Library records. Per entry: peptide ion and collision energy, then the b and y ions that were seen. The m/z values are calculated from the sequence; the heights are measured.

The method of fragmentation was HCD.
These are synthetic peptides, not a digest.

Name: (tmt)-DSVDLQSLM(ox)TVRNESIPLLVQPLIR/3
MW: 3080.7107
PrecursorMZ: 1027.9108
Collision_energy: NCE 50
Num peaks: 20
175.119 34 y1
288.203 6 y2
345.197 29 b1
432.229 30 b2
498.340 15 y4
531.298 14 b3
626.398 3 y5
646.325 100 b4
725.467 5 y6
759.409 21 b5
838.551 3 y7
874.033 4 y15^2
887.467 16 b6
951.635 3 y8
974.499 8 b7
1048.688 23 y9
1161.772 4 y10
1248.804 6 y11
1377.846 4 y12
1491.889 3 y13

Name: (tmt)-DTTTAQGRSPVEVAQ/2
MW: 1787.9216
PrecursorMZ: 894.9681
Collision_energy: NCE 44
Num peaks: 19
147.076 5 y1
218.114 3 y2
345.197 100 b1
446.245 23 b2
530.783 9 b8^2
547.292 27 b3
574.299 3 b9^2
648.340 43 b4
672.349 10 y13^2
719.377 37 b5
722.873 12 y14^2
736.881 14 b12^2
786.415 2 b13^2
847.436 22 b6
904.457 10 b7
942.500 4 y9
1141.596 4 y11
1242.644 3 y12
1444.739 8 y14

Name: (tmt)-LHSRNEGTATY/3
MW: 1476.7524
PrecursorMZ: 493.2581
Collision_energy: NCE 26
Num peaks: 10
182.081 55 y1
283.129 23 y2
343.254 2 b1
419.248 1 b5^2
480.313 1 b2
483.770 4 b6^2
512.280 5 b7^2
562.804 39 b8^2
598.323 100 b9^2
648.847 68 b10^2

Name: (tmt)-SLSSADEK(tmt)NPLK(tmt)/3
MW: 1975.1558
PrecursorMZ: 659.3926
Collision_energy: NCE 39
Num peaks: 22
317.202 84 b1
376.276 93 y1
430.286 45 b2
517.318 36 b3
529.360 9 y5^2
586.413 100 y3
593.882 21 y6^2
604.350 25 b4
638.861 11 b8^2
651.395 3 y7^2
675.387 16 b5
686.914 3 y8^2
695.883 25 b9^2
700.456 25 y4
730.430 4 y9^2
744.409 4 b10^2
773.946 5 y10^2
790.414 89 b6
800.951 3 b11^2
830.488 4 y11^2
919.457 25 b7
1390.758 3 b9

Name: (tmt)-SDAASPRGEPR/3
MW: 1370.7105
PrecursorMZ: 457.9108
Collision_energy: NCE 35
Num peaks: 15
175.119 18 y1
272.172 100 y2
317.202 3 b1
356.198 2 y6^2
432.229 24 b2
457.748 8 b7^2
458.236 87 y4
470.752 19 y9^2
486.259 4 b8^2
503.266 21 b3
528.265 2 y10^2
550.780 62 b9^2
574.303 21 b4
599.307 4 b10^2
661.335 9 b5

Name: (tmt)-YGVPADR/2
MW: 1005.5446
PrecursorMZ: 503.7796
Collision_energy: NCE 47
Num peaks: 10
175.119 100 y1
290.146 5 y2
361.183 2 y3
393.234 18 b1
450.255 66 b2
458.236 24 y4
549.323 49 b3
557.304 3 y5
614.326 10 y6
717.413 2 b5

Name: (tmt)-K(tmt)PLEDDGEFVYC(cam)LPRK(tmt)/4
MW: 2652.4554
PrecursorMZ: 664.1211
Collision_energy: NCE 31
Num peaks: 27
294.218 71 b1^2
342.744 2 b2^2
371.760 2 y4^2
376.276 17 y1
399.286 16 b3^2
463.807 40 b4^2
521.321 67 b5^2
533.307 10 y6^2
578.834 91 b6^2
582.842 9 y7^2
587.428 26 b1
607.345 10 b7^2
656.376 33 y8^2
671.866 38 b8^2
689.685 26 y15^3
720.897 9 y9^2
745.401 41 b9^2
749.408 100 y10^2
794.935 45 b10^2
806.921 66 y11^2
864.435 31 y12^2
876.466 12 b11^2
928.956 22 y13^2
956.482 9 b12^2
985.498 9 y14^2
1034.025 74 y15^2
1065.608 3 y6

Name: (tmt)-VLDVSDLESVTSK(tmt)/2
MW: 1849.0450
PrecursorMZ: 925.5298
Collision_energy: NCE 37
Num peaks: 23
329.239 65 b1
376.276 29 y1
442.323 25 b2
463.308 30 y2
557.350 100 b3
564.355 40 y3
656.418 18 b4
663.424 10 y4
743.450 8 b5
750.456 22 y5
858.477 36 b6
879.498 9 y6
971.561 8 b7
992.583 15 y7
1100.604 10 b8
1107.609 4 y8
1187.636 7 b9
1194.641 10 y9
1286.704 2 b10
1293.710 9 y10
1387.752 2 b11
1408.737 5 y11
1521.821 6 y12

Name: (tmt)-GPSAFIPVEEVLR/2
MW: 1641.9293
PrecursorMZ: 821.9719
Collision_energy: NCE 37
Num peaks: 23
175.119 67 y1
287.192 39 b1
288.203 8 y2
384.244 2 b2
387.271 20 y3
471.276 9 b3
516.314 23 y4
542.314 28 b4
645.357 4 y5
689.382 71 b5
744.425 3 y6
802.466 100 b6
841.478 51 y7
954.562 14 y8
998.587 9 b8
1101.630 17 y9
1127.630 11 b9
1172.667 7 y10
1256.672 14 b10
1259.699 6 y11
1355.741 7 b11
1356.752 28 y12
1468.825 13 b12